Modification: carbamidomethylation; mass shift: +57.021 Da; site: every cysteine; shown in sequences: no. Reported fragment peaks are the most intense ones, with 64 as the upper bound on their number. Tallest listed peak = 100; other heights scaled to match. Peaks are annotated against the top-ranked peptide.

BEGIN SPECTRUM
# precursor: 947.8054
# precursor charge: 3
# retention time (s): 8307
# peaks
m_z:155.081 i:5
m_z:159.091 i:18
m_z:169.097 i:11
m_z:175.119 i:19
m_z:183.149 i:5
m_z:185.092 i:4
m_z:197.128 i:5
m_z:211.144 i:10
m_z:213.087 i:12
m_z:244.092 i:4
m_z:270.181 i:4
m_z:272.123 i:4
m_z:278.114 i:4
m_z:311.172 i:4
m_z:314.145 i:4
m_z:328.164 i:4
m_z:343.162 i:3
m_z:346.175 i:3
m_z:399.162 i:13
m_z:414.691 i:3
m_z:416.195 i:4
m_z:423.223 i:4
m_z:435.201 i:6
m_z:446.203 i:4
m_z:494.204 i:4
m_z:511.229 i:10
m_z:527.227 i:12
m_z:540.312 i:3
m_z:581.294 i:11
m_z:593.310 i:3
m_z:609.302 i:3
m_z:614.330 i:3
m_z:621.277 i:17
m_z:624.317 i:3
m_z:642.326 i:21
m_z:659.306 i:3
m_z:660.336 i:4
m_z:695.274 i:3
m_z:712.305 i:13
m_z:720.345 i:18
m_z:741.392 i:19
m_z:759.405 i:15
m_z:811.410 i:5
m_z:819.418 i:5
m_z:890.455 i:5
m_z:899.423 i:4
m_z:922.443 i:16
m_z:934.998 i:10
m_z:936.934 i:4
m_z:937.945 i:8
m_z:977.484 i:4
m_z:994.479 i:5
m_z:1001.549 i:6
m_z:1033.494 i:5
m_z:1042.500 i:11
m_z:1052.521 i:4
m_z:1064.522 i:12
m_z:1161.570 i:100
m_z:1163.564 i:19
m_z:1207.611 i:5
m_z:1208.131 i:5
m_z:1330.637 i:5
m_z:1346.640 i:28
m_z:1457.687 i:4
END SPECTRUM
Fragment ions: 175.119 y1; 435.201 y3; 621.277 y4; 720.345 y5; 819.418 y6; 890.455 y7; 977.484 y8; 1064.522 y9; 1161.570 y10; 581.294 y10++; 1346.640 y12; 936.934 y16++; 446.203 b5; 660.336 b7; 759.405 b8; 1457.687 y13-NH3; 1033.494 y18-NH3++; 642.326 b7-H2O; 741.392 b8-H2O; 155.081 internal GP; 183.149 internal PL-CO; 185.092 internal PS; 197.128 internal VP; 211.144 internal PL; 213.087 internal PD; 270.181 internal AVV; 272.123 internal PSS; 314.145 internal QGQ; 328.164 internal PFT-H2O; 343.162 internal PSSA; 346.175 internal PFT; 423.223 internal PLPD; 527.227 internal PDWQ; 609.302 internal PLPDW; 712.305 internal PDWQGQ; 159.091 imm W
Likeliest peptide: SGGPFTLVPLPDWQGQPSSAVVWMER (confidence 99%)
Calculated mass: 2840.3956 Da; Mass error: -0.4 ppm; Share of listed intensity explained: 70%; Bonds covered: 14 of 25; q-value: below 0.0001; Protein match: 2-octaprenyl-6-methoxyphenol hydroxylase, putative (SPO1371, Q5LTP2); Taxon: Ruegeria pomeroyi

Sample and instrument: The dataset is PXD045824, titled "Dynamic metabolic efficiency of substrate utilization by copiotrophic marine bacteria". Organisms in this study: Alteromonas macleodii and Ruegeria pomeroyi DSS-3. Protease used: trypsin. Acquisition instrument: Orbitrap Fusion.